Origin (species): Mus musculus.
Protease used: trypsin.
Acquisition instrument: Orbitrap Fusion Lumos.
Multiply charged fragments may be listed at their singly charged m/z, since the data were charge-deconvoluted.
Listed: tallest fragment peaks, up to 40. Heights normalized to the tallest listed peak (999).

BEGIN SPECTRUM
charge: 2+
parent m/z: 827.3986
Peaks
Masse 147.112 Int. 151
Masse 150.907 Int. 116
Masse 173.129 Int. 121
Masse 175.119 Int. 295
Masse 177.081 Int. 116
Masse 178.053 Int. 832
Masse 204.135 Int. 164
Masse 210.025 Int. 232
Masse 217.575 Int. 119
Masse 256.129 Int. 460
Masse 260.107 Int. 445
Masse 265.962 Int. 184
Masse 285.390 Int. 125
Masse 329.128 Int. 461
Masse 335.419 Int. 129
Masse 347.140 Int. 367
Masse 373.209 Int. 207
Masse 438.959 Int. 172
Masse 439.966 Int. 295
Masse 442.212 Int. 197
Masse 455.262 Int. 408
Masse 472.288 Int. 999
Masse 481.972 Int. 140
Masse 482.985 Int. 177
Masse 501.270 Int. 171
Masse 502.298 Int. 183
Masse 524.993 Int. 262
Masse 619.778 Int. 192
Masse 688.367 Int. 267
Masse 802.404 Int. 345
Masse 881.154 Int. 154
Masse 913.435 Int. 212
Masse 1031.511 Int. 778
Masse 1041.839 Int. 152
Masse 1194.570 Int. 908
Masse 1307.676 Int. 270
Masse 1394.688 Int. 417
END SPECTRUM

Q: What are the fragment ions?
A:
1194.570  y11
1031.511  y10
329.128  b3-18
260.107  b2
1394.688  y13
347.140  b3
802.404  y8
688.367  y7
913.435  y9-17
442.212  b4-18
502.298  y5
147.112  y1

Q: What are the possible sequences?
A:
1. VC(cam)SIYTQNGENGLAK: 0.99